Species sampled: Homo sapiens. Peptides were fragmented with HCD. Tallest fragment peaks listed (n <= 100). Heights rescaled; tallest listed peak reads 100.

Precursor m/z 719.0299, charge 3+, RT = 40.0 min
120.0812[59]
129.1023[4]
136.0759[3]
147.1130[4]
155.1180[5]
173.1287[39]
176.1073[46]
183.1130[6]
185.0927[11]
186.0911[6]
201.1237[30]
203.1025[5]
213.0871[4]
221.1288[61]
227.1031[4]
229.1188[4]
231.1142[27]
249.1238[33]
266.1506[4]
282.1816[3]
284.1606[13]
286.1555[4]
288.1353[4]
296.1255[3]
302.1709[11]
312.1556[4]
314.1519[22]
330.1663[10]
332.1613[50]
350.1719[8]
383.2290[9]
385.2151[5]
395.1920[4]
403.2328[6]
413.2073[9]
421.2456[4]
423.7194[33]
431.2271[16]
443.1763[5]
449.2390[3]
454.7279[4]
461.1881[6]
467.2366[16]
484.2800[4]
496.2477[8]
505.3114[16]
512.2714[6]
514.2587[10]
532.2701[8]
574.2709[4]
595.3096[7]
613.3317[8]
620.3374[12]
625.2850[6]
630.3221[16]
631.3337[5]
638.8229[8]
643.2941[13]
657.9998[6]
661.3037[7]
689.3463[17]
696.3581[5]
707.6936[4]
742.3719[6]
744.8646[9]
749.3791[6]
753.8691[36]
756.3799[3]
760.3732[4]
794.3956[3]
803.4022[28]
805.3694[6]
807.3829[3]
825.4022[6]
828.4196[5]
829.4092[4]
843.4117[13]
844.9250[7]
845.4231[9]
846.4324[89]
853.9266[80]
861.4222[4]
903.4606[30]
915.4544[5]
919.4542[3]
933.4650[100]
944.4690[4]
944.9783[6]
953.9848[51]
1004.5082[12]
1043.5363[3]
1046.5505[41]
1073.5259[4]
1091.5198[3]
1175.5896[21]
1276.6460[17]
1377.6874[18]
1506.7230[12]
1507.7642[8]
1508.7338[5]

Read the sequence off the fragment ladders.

The precursor has m/z 719.0299 and charge 3+, which gives a neutral mass of 2154.068 Da.

Reading the y ions from the C-terminus, with water plus a proton (19.018) as the start:
y1 147.1130: +128.0952 = K
y 505.3114: +358.1984 = a gap, left open
y 620.3374: +115.0260 = D
y 749.3791: +129.0417 = E
y 846.4324: +97.0533 = P
y 933.4650: +87.0326 = S
y 1046.5505: +113.0855 = L/I
y 1175.5896: +129.0391 = E
y 1276.6460: +101.0564 = T
y 1377.6874: +101.0414 = T
y 1506.7230: +129.0356 = E
From the last y ion to the whole peptide (MH+): 648.35 = a gap, left open

We read the b series from the N-terminus, starting from a proton (1.007):
b2 249.1238: +248.1165 = a mass that would fit F + T
b3 350.1719: +101.0481 = T
b4 449.2390: +99.0671 = V

Joining the ladders at b 449.2390 and y 1506.7230: 200.12 = a mass that would fit L/I + S, or T + V

These singly charged ions give only part of the sequence: <gap 248.1165>TV<gap 200.12>ETTELSPED<gap 358.1984>K. Any L could be I.

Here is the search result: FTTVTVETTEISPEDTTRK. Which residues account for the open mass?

FT weighs 248.116, for the gap of 248.1165.
TV weighs 200.116, for the gap of 200.12.
TTR weighs 358.196, for the gap of 358.1984.
The peptide's calculated mass is 2154.069 Da.

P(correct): 99%
Peak identities:
| m/z | ion |
|---|---|
| 933.4650 | y8 |
| 846.4324 | y7 |
| 853.9266 | y15++ |
| 221.1288 | a2 |
| 120.0812 | F immonium |
| 953.9848 | y17++ |
| 332.1613 | b3-H2O |
| 1046.5505 | y9 |
| 173.1287 | internal TV-CO |
| 753.8691 | y13++ |
| 249.1238 | b2 |
| 423.7194 | y7++ |
| 903.4606 | y16++ |
| 201.1237 | internal TV |
| 803.4022 | y14++ |
| 231.1142 | b2-H2O |
| 1175.5896 | y10 |
| 1377.6874 | y12 |
| 1276.6460 | y11 |
| 689.3463 | y12++ |
| 467.2366 | y8++ |
| 505.3114 | y4 |
| 431.2271 | b4-H2O |
| 284.1606 | internal TTV-H2O |
| 1004.5082 | y18++ |
| 620.3374 | y5 |
| 1506.7230 | y13 |
| 302.1709 | internal TTV |
| 185.0927 | internal SP |
| 330.1663 | internal TVE |
| 845.4231 | y15-H2O++ isotope |
| 744.8646 | y13-H2O++ |
| 638.8229 | y11++ |
| 350.1719 | b3 |
| 844.9250 | y15-H2O++ |
| 183.1130 | internal TV-H2O |
| 749.3791 | y6 |
| 461.1881 | internal ETTE |
| 944.9783 | y17-H2O++ |
| 915.4544 | y8-H2O |
| 828.4196 | y7-H2O |
| 443.1763 | internal PEDT |
| 203.1025 | internal TT |
| 312.1556 | internal TVE-H2O |
| 129.1023 | y1-H2O |
| 421.2456 | a4 |
| 229.1188 | internal VE |
| 829.4092 | y7-NH3 |
| 147.1130 | y1 |
| 227.1031 | internal PE |
| 449.2390 | b4 |
| 1091.5198 | b10-H2O |
| 794.3956 | y14-H2O++ |